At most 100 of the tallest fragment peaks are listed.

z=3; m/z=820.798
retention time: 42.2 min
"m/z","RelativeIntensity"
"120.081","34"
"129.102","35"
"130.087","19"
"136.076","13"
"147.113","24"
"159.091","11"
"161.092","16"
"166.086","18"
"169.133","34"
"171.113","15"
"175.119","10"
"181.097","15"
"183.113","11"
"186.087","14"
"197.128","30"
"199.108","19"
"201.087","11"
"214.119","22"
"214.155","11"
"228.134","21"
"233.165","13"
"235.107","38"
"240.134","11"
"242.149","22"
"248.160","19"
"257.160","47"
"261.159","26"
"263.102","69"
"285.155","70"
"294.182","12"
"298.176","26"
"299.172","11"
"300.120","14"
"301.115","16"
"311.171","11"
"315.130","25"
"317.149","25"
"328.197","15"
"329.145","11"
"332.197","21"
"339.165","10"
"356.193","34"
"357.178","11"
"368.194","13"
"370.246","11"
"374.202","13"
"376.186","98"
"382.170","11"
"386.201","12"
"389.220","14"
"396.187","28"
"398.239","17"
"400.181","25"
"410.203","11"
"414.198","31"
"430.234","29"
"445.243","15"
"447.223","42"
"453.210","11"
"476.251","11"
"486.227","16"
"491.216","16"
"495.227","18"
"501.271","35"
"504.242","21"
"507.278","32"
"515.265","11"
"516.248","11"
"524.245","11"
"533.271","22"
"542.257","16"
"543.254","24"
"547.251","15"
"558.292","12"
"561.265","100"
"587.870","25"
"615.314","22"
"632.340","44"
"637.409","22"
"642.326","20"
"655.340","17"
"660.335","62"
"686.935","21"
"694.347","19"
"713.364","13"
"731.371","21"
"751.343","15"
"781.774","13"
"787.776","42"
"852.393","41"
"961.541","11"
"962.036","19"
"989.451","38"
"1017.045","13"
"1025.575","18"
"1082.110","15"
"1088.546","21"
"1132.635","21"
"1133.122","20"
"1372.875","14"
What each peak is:
y1 +K	147.113
y2 +T	248.160
y5 +GTT	507.278
y7 +ED	751.343
y8 +T	852.393
y9 +H	989.451
y9(2+)	495.227
y18(2+)	961.541
y19(2+) +Q	1025.575
y20(2+) +L	1082.110
y21(2+) +T	1132.635
y22(3+) +P	787.776
b2 +VP	197.128
b3 +T	298.176
b11(2+)	587.870
b12(2+) +V	637.409
b13 +V	1372.875
b13(2+)	686.935
y1-H2O	129.102
y1-NH3	130.087
y9-H2O(2+)	486.227
y19-NH3(2+)	1017.045
a2	169.133
y18(2+) M+1	962.036
Match: VPTLQVLRPGLVVVHTEDGTTTK (0.99)
Modified residues: none
Molecular formula: C109H186N30O34
Explained intensity: 25%
Bonds covered: 14 of 22
Stretches of unproven order: V6-L11, E17-D18, G19-T21

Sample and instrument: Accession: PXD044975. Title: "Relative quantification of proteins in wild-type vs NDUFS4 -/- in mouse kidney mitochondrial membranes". The analysed material came from Mus musculus. Sample conditions: material: kidney mitochondrial membranes; genotype: wild type; health: healthy; time: age 4-5 weeks. enzyme=trypsin. Setup: Q Exactive HF, HCD.